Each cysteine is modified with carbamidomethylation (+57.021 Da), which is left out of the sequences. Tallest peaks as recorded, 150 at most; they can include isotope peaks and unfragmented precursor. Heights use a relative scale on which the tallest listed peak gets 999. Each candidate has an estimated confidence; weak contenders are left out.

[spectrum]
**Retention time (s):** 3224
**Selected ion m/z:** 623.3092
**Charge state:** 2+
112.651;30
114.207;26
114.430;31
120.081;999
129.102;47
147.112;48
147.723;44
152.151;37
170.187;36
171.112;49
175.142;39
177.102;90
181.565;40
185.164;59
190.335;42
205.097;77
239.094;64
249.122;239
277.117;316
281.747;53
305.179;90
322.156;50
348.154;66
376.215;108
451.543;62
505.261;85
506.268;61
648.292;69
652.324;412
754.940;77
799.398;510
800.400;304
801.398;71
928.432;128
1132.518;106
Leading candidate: LGFEFFEASAK (confidence 99%)
Modifications: none | Formula: C60H84N12O17 | Monoisotopic mass: 1244.6077 Da | Mass error: -3.1 ppm | Neutral mass: 1244.604 Da | Residues the ladder does not order: S9-A10
Ions assigned:
mz,ion
120.081,imm(F)
799.398,y7
652.324,y6
277.117,FE internal
800.400,y7 iso1
249.122,FE-28 internal
928.432,y8
376.215,y4
1132.518,y10
305.179,y3
177.102,GF-28 internal
505.261,y5
205.097,GF internal
801.398,y7 iso2
348.154,FEA internal
171.112,b2
147.112,y1
129.102,y1-18

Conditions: organism=Homo sapiens. The data were collected using HCD fragmentation.